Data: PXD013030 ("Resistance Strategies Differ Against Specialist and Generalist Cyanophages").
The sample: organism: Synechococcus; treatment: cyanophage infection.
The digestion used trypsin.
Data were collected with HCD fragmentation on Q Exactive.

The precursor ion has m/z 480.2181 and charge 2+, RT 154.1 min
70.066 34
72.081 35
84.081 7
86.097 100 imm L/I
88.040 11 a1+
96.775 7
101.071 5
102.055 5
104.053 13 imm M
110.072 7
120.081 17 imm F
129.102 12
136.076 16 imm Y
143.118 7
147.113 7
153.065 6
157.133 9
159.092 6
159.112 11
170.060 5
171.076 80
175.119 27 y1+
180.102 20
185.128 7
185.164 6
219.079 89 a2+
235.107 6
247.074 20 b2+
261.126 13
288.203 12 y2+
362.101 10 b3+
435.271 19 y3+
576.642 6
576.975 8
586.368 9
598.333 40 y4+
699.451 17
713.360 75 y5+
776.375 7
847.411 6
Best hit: DMDYFLR [very strong, 99%]
Molecular formula: C43H62N10O13S; Theoretical neutral mass: 958.4219 Da; Observed mass: 958.422 Da